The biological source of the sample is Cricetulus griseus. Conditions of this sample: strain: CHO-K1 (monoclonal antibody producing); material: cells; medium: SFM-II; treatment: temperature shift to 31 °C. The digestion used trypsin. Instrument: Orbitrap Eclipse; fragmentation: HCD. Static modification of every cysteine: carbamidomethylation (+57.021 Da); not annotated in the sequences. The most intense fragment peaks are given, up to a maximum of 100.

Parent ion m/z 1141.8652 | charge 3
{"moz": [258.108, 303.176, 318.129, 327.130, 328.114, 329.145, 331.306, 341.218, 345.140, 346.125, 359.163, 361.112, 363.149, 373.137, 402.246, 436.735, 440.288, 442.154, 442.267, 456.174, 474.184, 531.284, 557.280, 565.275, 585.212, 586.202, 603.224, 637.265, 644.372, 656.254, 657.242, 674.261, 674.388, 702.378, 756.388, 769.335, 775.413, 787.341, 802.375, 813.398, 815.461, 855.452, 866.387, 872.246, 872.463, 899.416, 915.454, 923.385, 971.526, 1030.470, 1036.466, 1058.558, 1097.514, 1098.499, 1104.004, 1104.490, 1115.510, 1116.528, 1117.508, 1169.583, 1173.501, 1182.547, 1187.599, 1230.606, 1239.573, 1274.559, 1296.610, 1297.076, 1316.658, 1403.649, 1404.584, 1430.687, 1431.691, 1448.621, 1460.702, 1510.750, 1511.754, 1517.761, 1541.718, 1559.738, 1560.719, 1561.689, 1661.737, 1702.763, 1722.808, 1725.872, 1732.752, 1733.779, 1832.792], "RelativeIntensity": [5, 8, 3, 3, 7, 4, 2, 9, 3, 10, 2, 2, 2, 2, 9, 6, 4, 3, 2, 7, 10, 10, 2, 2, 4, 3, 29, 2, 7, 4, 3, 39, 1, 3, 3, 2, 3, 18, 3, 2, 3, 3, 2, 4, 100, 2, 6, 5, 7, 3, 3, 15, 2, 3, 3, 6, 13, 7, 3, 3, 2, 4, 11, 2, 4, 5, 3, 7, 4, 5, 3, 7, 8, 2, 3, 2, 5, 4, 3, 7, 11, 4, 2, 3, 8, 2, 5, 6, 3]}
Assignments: 402.246 = y4, 531.284 = y5, 644.372 = y6, 775.413 = y7, 872.463 = y8, 436.735 = y8 2+, 971.526 = y9, 1058.558 = y10, 1187.599 = y11, 1316.658 = y12, 1430.687 = y13, 1559.738 = y14, 1722.808 = y15, 1098.499 = y19 2+, 346.125 = b3, 474.184 = b4, 603.224 = b5, 674.261 = b6, 787.341 = b7, 1115.510 = b10, 855.452 = y8-NH3, 1169.583 = y11-H2O, 1541.718 = y14-H2O, 328.114 = b3-H2O, 456.174 = b4-H2O, 585.212 = b5-H2O, 586.202 = b5-NH3, 656.254 = b6-H2O, 657.242 = b6-NH3, 769.335 = b7-H2O, 1097.514 = b10-H2O, 318.129 = a3, 258.108 = int. QE, 327.130 = int. DTQ-H2O, 329.145 = int. QEA, 345.140 = int. DTQ, 373.137 = int. ENE, 442.267 = int. ISQL, 1431.691 = y13 isotope
Suggested sequence: [Acetyl]-SDTQEAISQLLDMNLYENEESVPMIEGGLR (confident)
Calculated monoisotopic mass: 3422.5858 Da; Precursor mass error: -3.5 ppm; Bond coverage: 19 of 29; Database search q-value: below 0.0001; Protein match: tRNA (guanine(6)-N(2))-methyltransferase THUMP3 (Thumpd3, A0A8C2QP91); Protein's organism: Cricetulus griseus; Precursor neutral mass: 3422.574 Da